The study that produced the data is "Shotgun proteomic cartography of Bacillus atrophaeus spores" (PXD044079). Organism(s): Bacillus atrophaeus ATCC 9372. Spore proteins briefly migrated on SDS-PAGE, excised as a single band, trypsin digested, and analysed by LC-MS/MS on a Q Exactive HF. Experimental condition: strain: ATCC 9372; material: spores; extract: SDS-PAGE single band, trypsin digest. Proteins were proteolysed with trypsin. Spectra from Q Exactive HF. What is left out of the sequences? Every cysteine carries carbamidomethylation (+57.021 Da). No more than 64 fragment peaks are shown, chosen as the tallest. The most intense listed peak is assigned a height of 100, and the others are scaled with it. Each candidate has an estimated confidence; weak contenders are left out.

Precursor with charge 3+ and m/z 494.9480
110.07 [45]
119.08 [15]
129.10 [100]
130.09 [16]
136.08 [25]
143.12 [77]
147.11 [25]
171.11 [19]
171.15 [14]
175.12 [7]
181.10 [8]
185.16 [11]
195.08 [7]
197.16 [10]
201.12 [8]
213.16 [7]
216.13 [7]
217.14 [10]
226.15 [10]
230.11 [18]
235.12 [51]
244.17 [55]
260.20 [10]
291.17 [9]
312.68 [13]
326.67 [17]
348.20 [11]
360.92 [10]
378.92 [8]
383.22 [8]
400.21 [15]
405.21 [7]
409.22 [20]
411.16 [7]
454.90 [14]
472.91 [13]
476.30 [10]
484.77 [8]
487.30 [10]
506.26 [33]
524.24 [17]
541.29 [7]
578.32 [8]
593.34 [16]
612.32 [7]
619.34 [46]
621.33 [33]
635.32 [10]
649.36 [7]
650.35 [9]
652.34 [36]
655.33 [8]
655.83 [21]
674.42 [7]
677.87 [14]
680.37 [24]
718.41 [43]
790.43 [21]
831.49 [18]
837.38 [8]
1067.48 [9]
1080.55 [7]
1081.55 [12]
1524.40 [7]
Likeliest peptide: KLSADHLVITNGSK
Conf.: confident, 99%
Other candidates: none found
Modifications: none; Elemental formula: C64H111N19O21; Calculated mass: 1481.8202 Da; Precursor mass error: +1.3 ppm; Intensity explained: 42%; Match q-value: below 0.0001; Protein match: Phenylalanine--tRNA ligase beta subunit (pheT, A0ABM5LZQ7); Position in protein: 305-318; Protein's organism: Bacillus atrophaeus; Observed mass: 1481.822 Da
Marked peaks:
129.10: y1-H2O
619.34: y6
110.07: Imm-H
718.41: y7
652.34: b6
621.33: y12++
506.26: y5
147.11: y1
831.49: y8
326.67: b6++
130.09: y1-NH3
677.87: y13++
635.32: b6-NH3
291.17: y3
484.77: y9++
383.22: b7++
411.16: internal SADH
612.32: y12-H2O++
405.21: y4
216.13: y2-H2O